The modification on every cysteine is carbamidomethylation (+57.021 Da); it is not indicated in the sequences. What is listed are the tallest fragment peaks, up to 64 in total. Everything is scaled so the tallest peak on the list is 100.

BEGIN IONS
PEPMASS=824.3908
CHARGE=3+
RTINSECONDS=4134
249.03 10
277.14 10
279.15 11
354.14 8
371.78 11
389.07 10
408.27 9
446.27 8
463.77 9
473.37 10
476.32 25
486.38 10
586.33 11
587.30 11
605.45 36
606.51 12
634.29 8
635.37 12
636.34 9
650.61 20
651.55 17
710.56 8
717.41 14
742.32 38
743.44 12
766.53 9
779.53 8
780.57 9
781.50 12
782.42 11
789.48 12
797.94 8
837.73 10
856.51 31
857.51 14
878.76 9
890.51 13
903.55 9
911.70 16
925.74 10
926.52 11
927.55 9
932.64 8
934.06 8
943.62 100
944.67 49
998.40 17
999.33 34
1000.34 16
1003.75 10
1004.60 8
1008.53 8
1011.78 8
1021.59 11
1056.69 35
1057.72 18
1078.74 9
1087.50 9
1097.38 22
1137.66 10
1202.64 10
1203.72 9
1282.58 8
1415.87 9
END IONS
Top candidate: M(ox)MEEIMKYETLISNHESTIR (prob. 0.60) or MM(ox)EEIMKYETLISNHESTIR (prob. 0.40)
The site of the modification is ambiguous.
Explained peaks, taking the likeliest candidate: 279.15 = b2, 371.78 = y6++, 408.27 = b3, 446.27 = b7-H2O++, 476.32 = y4, 605.45 = y5, 606.51 = y5 13C, 742.32 = y6, 743.44 = y6 13C, 781.50 = b6, 856.51 = y7, 857.51 = y7 13C, 911.70 = y15++, 926.52 = y8-NH3, 934.06 = b15++, 943.62 = y8, 944.67 = y8 13C, 1056.69 = y9, 1057.72 = y9 13C, 1097.38 = y18++, 1415.87 = b11

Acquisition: Sampled organism(s): Ovis aries. Recorded for this sample: strain: Ile-de-France; material: granulosa cells from preovulatory follicles; fraction: gel band 3. Protease for the digest: trypsin. Spectra were acquired on LTQ Orbitrap Velos. Fragment masses are of low resolution, good to about 0.5 m/z.